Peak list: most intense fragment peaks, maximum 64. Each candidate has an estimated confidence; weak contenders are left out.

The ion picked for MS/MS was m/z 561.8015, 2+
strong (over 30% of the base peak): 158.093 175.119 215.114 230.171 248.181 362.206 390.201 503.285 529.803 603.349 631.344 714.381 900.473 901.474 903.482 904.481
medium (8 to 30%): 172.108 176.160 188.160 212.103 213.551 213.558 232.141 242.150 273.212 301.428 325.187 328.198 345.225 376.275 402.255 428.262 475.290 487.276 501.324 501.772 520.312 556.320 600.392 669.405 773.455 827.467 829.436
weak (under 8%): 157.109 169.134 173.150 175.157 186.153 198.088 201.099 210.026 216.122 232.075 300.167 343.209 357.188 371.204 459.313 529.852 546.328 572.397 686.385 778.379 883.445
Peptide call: [+229.1629]-C[+57.0215]LQM[+15.9949]IGR
Confidence: 0.98
Also possible: none found
PTMs: a TMT 6/10/11-plex tag on the N-terminus, carbamidomethylation on C1 and oxidation on M4
Formula: C43[13C]4H84N13[15N]O13S2
Monoisotopic mass: 1121.5888 Da
Species: Mus musculus
Measured neutral mass: 1121.588 Da
Assigned peaks:
157.109 → y1-18
158.093 → y1-17
175.119 → y1
215.114 → y2-17
230.171 → cleaved tag
232.141 → y2
328.198 → y3-17
345.225 → y3
362.206 → a1
390.201 → b1
428.262 → y4-64
475.290 → a2
503.285 → b2
529.803 → p-64^2+
556.320 → y5-64
603.349 → a3
631.344 → b3
669.405 → y6-64
714.381 → b4-64
778.379 → b4
827.467 → b5-64

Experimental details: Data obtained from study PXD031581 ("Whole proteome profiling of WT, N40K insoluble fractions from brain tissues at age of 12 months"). The analysed material came from Mus musculus. The peptides result from digestion with trypsin. Run on Q Exactive HF, fragmented with HCD.